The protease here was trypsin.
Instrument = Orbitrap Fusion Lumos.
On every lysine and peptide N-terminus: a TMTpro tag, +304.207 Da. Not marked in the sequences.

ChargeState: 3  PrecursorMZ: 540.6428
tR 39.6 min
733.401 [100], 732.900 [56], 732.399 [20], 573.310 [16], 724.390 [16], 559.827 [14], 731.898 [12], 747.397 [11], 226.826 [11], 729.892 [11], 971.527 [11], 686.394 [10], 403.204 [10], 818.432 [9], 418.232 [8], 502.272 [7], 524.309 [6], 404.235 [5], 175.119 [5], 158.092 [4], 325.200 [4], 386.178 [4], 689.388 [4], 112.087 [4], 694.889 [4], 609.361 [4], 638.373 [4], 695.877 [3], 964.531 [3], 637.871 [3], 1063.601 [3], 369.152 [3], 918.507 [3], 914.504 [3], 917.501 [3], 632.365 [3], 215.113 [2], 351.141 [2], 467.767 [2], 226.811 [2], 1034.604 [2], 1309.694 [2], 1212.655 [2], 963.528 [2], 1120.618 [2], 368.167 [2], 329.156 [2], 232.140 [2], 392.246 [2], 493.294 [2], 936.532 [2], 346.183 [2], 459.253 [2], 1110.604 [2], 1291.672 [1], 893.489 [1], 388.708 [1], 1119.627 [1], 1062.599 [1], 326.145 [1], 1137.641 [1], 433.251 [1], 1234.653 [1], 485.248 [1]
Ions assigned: 175.12 is y1 +R; 232.14 is y2 +G; 346.18 is y3 +N; 403.20 is y4 +G; 502.27 is y5 +V; 573.31 is y6 +A; 686.39 is y7 +L; 914.50 is y9 +EV; 971.53 is y10 +G; 392.25 is b1 +S; 493.29 is b2 +T; 325.20 is b3^2 +R; 418.23 is b5^2 +GE; 467.77 is b6^2 +V; 524.31 is b7^2 +L; 559.83 is b8^2 +A; 609.36 is b9^2 +V; 637.87 is b10^2 +G; 694.89 is b11^2 +N; 158.09 is y1-17; 215.11 is y2-17; 329.16 is y3-17; 386.18 is y4-17; 485.25 is y5-17; 1110.60 is y11-17; 632.37 is b3-17; 689.39 is b4-17; 818.43 is b5-17; 917.50 is b6-17; 459.25 is b6-17^2; 112.09 is Imm-R-17; 638.37 is b10^2 isotope; 918.51 is b6-17 isotope
ID: STRGEVLAVGNGR (confidence 99%)
Modified residues: only the fixed ones; Elemental formula: C61[13C]7H119N21[15N]2O22; Calculated mass: 1618.9076 Da; Precursor error: -0.6 ppm; Explained intensity: 36%; Cleavages seen: 12 of 12; Measured neutral mass: 1618.907 Da